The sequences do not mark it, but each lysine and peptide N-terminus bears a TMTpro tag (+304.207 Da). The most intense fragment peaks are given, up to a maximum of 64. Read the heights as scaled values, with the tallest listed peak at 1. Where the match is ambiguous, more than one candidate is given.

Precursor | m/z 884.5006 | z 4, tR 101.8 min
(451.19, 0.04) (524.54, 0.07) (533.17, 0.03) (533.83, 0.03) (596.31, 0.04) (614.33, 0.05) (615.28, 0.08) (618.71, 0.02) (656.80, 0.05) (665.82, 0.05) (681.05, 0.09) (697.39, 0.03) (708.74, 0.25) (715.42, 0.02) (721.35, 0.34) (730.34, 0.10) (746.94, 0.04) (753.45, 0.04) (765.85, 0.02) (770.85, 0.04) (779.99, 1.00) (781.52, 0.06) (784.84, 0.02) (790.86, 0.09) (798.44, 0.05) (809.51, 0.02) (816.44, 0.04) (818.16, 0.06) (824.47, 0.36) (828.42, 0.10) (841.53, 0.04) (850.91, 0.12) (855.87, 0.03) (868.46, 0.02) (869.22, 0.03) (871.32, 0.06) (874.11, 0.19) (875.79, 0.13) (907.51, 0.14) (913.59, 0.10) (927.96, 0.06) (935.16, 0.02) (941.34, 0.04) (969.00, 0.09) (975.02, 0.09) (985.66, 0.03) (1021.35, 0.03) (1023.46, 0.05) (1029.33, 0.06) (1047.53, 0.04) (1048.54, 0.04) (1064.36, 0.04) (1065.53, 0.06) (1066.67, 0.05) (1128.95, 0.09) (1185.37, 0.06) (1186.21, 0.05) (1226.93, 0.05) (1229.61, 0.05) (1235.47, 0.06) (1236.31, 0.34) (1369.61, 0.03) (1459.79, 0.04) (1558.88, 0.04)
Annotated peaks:
y1 +K 451.19
y2 +Y 614.33
y3 +T 715.42
y4 +T[Dehydrated] 798.44
y7 +PAV 1065.53
y13(2+) 841.53
b4 753.45
b7(2+) +TEK 708.74
b14(2+) 1064.36
b15(2+) +E 1128.95
b16(2+) +L 1185.37
y3-H2O 697.39
y4-NH3 781.52
y7-H2O 1047.53
y7-H2O 13C 1048.54
y7 13C 1066.67
Suggested sequence: TFTVTEKPEVIDASELTPAVT[Dehydrated]TYK, 60%; alternatively TFTVTEKPEVIDASELTPAVTT[Dehydrated]YK, 20%; alternatively something unlisted, 20%

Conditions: Sample organism: Mus musculus. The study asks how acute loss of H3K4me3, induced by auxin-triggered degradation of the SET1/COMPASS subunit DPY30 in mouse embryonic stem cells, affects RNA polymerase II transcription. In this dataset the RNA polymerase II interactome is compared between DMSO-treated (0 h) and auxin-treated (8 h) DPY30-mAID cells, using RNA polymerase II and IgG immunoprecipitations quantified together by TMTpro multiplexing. Recorded for this sample: strain: E14 embryonic stem cells, DPY30-mAID; material: cells; extract: immunoprecipitate; mixed conditions: vehicle (DMSO) 0 h and auxin 8 h; anti-RNA polymerase II and IgG control pull-downs. Peptides were generated by digestion with trypsin. Instrument = Orbitrap Fusion Lumos; fragmentation = CID. Low-resolution MS/MS; allow 0.5 m/z on fragment masses.